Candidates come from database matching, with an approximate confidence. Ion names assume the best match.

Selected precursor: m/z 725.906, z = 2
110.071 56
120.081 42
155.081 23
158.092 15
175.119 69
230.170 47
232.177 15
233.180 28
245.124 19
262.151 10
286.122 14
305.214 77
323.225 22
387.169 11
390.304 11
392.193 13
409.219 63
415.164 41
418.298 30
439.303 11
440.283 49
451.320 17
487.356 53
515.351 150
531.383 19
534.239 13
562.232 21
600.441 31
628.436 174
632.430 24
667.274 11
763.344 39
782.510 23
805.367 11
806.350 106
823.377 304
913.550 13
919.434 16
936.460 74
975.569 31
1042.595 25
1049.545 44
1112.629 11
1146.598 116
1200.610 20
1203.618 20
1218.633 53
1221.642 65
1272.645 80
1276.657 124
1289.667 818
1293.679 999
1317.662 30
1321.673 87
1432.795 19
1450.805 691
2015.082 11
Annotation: 175.12 y1 +R, 262.15 y2 +S, 409.22 y3 +F, 823.38 y7, 936.46 y8 +I, 1049.55 y9 +I, 515.35 b2 +[+304.2071]-PI, 628.44 b3 +I, 782.51 b5 +PG, 913.55 b6 +M, 1042.60 b7 +E, 158.09 y1-NH3, 245.12 y2-NH3, 392.19 y3-NH3, 805.37 y7-H2O, 806.35 y7-NH3, 919.43 y8-NH3, 487.36 a2, 600.44 a3, 1450.81 precursor, 286.12 PGM internal, 415.16 PGME internal, 562.23 PGMEF internal, 120.08 immonium F, 305.21 whole tag
Peptide call: [+304.2071]-PIIPGMEFSR
Estimated confidence: very high, 99%
Modified residues: a TMTpro tag on the N-terminus
Calculated monoisotopic mass: 1449.7975 Da
Explained intensity: 42%
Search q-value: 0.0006
Protein match: Sphingosine 1-phosphate receptor 1 (S1pr1, P48303)
Protein positions: 344-353
Taxon: Rattus norvegicus
Precursor neutral mass: 1449.797 Da
Order not fixed by the main ion series: P4-G5

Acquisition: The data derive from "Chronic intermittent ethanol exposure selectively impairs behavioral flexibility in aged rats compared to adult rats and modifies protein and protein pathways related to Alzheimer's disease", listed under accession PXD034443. Sample: Rattus norvegicus. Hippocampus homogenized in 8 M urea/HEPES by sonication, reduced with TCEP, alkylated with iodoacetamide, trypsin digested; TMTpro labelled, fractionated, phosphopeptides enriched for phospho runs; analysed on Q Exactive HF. The sample: material: hippocampus; time: aged (70 weeks old at start); tmt mix: ethanol gavage and water gavage rats; fraction: 11. Digestion was done with trypsin. Instrument of acquisition: Q Exactive HF.